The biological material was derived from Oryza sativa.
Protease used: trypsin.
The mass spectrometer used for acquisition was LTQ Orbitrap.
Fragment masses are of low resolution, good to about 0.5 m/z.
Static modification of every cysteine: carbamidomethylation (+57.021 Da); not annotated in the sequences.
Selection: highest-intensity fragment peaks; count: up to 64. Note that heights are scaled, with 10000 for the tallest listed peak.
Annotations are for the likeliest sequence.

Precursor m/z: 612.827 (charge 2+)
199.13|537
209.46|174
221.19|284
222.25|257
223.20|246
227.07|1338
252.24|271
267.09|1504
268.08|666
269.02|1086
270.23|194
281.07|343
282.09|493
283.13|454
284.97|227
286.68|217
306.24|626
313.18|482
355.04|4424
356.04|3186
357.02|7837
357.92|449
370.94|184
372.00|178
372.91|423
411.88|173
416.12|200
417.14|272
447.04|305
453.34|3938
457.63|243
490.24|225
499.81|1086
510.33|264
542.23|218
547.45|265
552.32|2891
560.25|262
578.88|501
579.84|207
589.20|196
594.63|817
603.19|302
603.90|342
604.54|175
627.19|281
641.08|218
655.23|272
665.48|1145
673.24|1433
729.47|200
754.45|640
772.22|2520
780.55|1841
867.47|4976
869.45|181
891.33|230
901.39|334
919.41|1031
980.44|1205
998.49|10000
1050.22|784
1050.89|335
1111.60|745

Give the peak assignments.
306.24 = y2, 453.34 = y3, 552.32 = y4, 665.48 = y5, 780.55 = y6, 867.47 = y7, 998.49 = y8, 499.81 = y8 2+, 1111.60 = y9, 227.07 = b2, 560.25 = b5, 673.24 = b6, 772.22 = b7, 919.41 = b8, 980.44 = y8-H2O, 542.23 = b5-H2O, 655.23 = b6-H2O, 754.45 = b7-H2O, 901.39 = b8-H2O, 199.13 = a2, 417.14 = a4, 603.90 = precursor-H2O 2+

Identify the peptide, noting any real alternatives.
ILMSDIVFMR
Estimated confidence: firm, 99%

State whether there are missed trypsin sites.
None were missed.